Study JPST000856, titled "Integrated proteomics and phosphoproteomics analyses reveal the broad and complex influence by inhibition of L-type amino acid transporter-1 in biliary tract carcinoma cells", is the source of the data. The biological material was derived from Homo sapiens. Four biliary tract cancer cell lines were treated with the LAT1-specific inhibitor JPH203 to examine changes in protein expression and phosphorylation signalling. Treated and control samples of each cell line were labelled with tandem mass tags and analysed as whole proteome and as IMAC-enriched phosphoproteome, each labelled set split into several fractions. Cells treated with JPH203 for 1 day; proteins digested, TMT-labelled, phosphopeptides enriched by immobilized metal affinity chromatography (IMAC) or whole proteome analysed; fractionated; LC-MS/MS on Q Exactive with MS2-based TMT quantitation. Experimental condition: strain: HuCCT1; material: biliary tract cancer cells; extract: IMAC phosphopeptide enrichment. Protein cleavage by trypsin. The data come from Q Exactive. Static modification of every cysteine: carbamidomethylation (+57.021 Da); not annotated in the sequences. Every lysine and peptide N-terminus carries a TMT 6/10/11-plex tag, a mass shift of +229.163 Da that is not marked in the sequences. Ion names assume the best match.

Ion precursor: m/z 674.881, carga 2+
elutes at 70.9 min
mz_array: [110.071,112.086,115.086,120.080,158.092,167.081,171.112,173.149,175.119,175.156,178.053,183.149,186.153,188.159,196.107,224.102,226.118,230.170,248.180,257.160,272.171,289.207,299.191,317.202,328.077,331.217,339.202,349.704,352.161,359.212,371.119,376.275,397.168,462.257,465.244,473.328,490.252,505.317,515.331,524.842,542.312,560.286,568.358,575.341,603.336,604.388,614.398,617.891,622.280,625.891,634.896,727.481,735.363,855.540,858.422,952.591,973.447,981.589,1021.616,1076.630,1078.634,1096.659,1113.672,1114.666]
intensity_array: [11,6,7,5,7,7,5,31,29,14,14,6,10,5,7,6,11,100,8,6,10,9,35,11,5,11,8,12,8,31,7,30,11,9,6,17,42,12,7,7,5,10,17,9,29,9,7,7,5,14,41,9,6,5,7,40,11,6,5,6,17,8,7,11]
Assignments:
ion	m/z
y1 +R	175.119
y5	515.331
y6 +V	614.398
y7 +L	727.481
y8 +Q	855.540
y9 +P	952.591
b1 +S(ph)	397.168
b3 +PQ	622.280
b4 +L	735.363
y1-17	158.092
y2-17	257.160
y6-17^2+	299.191
prec-98^2+	625.891
int PQL	339.202
imm. R-17	112.086
tag ion	230.170
Possible peptides:
- S(ph)PQLVAAVVR, confident, 99%
Elemental formula: C54[13C]4H103N15[15N]O18P
Bond coverage: 6 of 9
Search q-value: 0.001
Protein match: Junction plakoglobin (JUP, P14923)
Protein positions: 182-191
Protein's organism: Homo sapiens
Precursor neutral mass: 1347.747 Da
Peptide ends: one end was not made by the enzyme
Stretches of unproven order: A6-V9